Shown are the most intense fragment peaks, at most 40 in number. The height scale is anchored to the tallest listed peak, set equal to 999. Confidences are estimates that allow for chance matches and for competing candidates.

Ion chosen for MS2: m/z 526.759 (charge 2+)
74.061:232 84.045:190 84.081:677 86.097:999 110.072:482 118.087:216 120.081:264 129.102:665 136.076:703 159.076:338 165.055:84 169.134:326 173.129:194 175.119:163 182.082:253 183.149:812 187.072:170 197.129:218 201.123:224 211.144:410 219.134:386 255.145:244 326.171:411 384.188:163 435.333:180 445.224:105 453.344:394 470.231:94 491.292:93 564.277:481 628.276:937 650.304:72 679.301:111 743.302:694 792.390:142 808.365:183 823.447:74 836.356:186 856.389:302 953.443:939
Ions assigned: 84.045: immonium E-H2O, 86.097: immonium L/I, 110.072: immonium H, 118.087: y1+, 169.134: a2+, 197.129: b2+, 255.145: y2+, 326.171: internal-PLD, 384.188: y3+, 564.277: y5-CH4SO+, 628.276: y5+, 679.301: y6-CH4SO+, 743.302: y6+, 792.390: y7-CH4SO+, 856.389: y7+, 953.443: y8+
Sequence: VPLDPM[Oxidation]EHV
Probability correct: 99%
Modifications: oxidation on M6
From protein: Pumilio homolog 1 (PUM1, Q14671)
Location: 345-353
Order not shown by the fragments: P5-M6

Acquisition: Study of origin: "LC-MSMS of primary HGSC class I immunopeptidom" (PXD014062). Organism(s): Homo sapiens. Sample conditions: material: ovarian tumor tissue; clinical group: high-grade serous ovarian carcinoma; extract: MHC class I immunoprecipitated peptides (W6/32). Keep in mind that nobody digested this sample with a protease before measuring it. Instrument of acquisition: Q Exactive HF.